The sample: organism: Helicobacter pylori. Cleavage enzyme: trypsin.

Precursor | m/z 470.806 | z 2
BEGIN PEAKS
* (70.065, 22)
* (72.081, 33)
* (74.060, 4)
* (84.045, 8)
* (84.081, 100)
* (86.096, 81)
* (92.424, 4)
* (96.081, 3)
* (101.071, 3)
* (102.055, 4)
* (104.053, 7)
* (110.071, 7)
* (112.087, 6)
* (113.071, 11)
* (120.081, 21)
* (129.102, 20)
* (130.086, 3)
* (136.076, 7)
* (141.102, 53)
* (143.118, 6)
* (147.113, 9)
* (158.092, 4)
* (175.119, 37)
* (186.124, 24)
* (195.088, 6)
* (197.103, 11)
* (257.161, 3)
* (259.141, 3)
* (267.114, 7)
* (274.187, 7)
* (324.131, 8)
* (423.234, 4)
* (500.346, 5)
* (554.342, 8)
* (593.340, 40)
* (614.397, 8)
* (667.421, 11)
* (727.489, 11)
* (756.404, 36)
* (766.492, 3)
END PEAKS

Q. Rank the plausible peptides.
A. GRLNLIVR, probability 99%

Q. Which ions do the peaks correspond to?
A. 72.081 (Imm-V), 86.096 (Imm-L/I), 112.087 (Imm-R-NH3), 158.092 (y1-NH3+), 175.119 (y1+), 197.103 (b2-NH3+), 257.161 (y2-NH3+), 274.187 (y2+), 554.342 (b5+), 614.397 (y5+), 667.421 (b6+), 727.489 (y6+), 766.492 (b7+)

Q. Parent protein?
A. Phospho-2-dehydro-3-deoxyheptonate aldolase (RGC53_02230, A0AAW8XEU9, Helicobacter pylori), residues 314 to 321 (not unique: other genes encoding it, 35).

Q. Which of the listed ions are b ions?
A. b5, b6 and b7.